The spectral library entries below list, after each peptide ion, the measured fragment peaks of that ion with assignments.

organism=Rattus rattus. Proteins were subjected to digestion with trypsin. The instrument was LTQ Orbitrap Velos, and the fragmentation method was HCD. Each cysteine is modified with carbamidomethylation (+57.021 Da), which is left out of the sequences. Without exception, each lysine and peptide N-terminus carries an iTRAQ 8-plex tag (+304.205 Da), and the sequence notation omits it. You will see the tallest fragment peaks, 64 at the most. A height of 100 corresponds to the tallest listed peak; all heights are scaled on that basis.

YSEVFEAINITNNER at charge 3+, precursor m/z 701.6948
102.0551   17 immonium E, 112.0871   4 immonium R-NH3, 141.0949   4, 143.1010   5,
145.1033   5, 147.1096   4, 157.1338   7 internal-AI-CO, 158.0927   7 y1-NH3+,
175.1193   38 y1+, 183.1129   4, 185.1290   4 internal-AI, 199.0717   4 internal-SE-H2O,
200.1397   14 internal-IN-CO, 201.0875   3 internal-EA, 201.1845   8, 203.1840   5,
216.0980   7 internal-TN, 217.0818   3 internal-SE, 219.1948   5, 228.1347   12 internal-IN,
229.0931   3 internal-NN, 244.0933   4 internal-NE, 249.1238   7 internal-FE-CO, 269.1253   4,
277.1188   23 internal-FE, 287.1352   5 y2-NH3+, 304.1619   6 y2+, 305.2095   7 cleaved tag,
333.6721   4, 348.1570   4 internal-FEA, 376.2491   3, 384.1520   4,
401.1786   8 y3-NH3+, 418.2056   5 y3+, 440.2788   10 a1+, 445.1200   9,
468.2734   38 b1+, 498.1957   3, 515.2206   8 y4-NH3+, 532.2485   13 y4+,
537.2947   11 b2-H2O+, 555.3064   14 b2+, 564.3154   8, 589.2705   4,
616.2701   6 y5-NH3+, 633.2960   45 y5+, 638.3443   3, 656.3536   14 a3+,
666.3369   15 b3-H2O+, 683.3491   5, 684.3483   100 b3+, 746.3802   17 y6+,
755.4227   12 a4+, 765.4101   3 b4-H2O+, 783.4175   68 b4+, 843.3987   8 y7-NH3+,
860.4227   34 y7+, 871.3916   6, 902.4891   4 a5+, 930.4851   19 b5+,
973.5094   8 y8+, 1044.5491   5 y9+, 1059.5291   17 b6+, 1130.5640   7 b7+
Certainty: 99%

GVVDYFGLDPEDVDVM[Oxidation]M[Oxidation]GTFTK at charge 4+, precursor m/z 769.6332
136.0757   56 immonium Y, 141.0939   6, 143.1178   11 internal-GL-CO, 145.1083   5,
171.1132   9 internal-GL, 185.0921   5, 199.1080   9 internal-PE-CO, 201.1840   14,
203.1840   8, 205.0973   5 internal-FG, 215.1029   7 internal-VD, 219.1943   19,
221.1945   9, 227.1027   18 internal-PE, 286.1399   13 internal-GLD, 288.2037   5,
305.2097   6 cleaved tag, 342.1300   40 internal-DPE, 356.1459   11, 362.2313   10 b1+,
413.2023   9, 419.7336   9, 429.0884   17, 433.2078   15 internal-FGLD,
433.3043   7 a2+, 441.1982   14 internal-PEDV, 445.1200   83, 451.3155   53 y1+,
457.1563   17 internal-DPED, 461.2997   36 b2+, 469.2286   5, 493.2666   7,
510.2211   5, 521.7769   8, 522.3521   7, 538.2115   7,
552.3629   52 y2+, 556.2240   35 internal-PEDVD, 560.3682   23 b3+, 576.2900   5 y7++,
596.9547   6, 655.2936   11 internal-PEDVDV, 665.4482   5, 671.2509   6,
675.3956   100 b4+, 699.4319   34 y3+, 800.4816   11 y4+, 802.3298   6,
810.4647   9 a5+, 838.4584   83 b5+, 857.4999   19 y5+, 871.4355   12 y13-CH4SO++,
894.4293   9 y13-H2O++, 903.4314   26 y13++, 940.5414   6 y6-CH4SO+, 957.5349   6 a6+,
985.5278   24 b6+, 1004.5367   10 y6+, 1042.5487   50 b7+, 1069.6245   5,
1087.5763   9 y7-CH4SO+, 1151.5724   6 y7+, 1155.6351   6 b8+, 1270.6610   12 b9+
Certainty: 99%

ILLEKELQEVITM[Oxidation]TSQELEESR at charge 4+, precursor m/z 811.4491
175.1185   1 y1+, 201.1842   1, 203.1844   1, 219.1938   2,
249.0896   1, 262.1509   2 y2+, 305.2087   1 cleaved tag, 391.1933   1 y3+,
418.2935   4 b1+, 429.0888   15, 445.1200   100, 445.2375   4,
447.0992   2, 520.2343   1 y4+, 531.3782   2 b2+, 550.2988   1,
569.0155   1, 603.4039   2 b5++, 633.3179   2 y5+, 644.4606   2 b3+,
667.9238   4 b6++, 669.3719   2, 670.3764   3, 696.3672   1,
697.3715   3, 698.3736   6, 724.4750   3 b7++, 762.3685   1 y6+,
773.5024   1 b4+, 783.4700   1, 788.4950   4 b8++, 853.0146   6 b9++,
853.5184   8 b9++ 13C, 873.3966   1 y7-NH3+, 890.4230   2 y7+, 902.5486   3 b10++,
977.4496   2 y8+, 1078.4866   1 y9+
Certainty: 99%